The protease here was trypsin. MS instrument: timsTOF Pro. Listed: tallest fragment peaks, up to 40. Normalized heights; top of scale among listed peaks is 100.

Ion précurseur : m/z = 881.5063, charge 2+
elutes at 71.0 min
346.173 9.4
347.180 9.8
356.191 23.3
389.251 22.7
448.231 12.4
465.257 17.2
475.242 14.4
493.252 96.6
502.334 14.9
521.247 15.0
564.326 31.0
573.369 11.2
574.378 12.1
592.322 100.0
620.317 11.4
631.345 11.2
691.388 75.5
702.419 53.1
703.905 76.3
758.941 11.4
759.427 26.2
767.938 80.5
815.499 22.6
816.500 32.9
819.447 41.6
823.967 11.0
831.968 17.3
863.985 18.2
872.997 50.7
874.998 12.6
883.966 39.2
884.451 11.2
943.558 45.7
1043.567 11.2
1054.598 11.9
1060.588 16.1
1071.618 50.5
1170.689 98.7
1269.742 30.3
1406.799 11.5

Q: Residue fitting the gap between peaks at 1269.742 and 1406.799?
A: The peaks are 137.057 apart, matching histidine (H) with residue mass 137.059.

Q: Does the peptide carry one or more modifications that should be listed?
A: None to report.

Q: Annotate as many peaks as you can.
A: 356.191 b3+, 389.251 y3+, 465.257 b8-H2O++, 475.242 b4-H2O+, 493.252 b4+, 502.334 y4+, 564.326 a5+, 573.369 y5+, 592.322 b5+, 691.388 b6+, 702.419 y6+, 703.905 y12++, 758.941 y13-H2O++, 759.427 y13-NH3++, 767.938 y13++, 815.499 y7+, 819.447 b7+, 831.968 y14++, 872.997 precursor-NH3++, 943.558 y8+, 1043.567 b9-NH3+, 1054.598 y9-NH3+, 1060.588 b9+, 1071.618 y9+, 1170.689 y10+, 1269.742 y11+, 1406.799 y12+

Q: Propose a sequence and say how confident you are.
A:
* VQQHVVQQLEALLTR (very strong, 99%)

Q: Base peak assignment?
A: The signal at m/z 592.322 corresponds to b5+, namely the first 5 residues (VQQHV), charge 1+.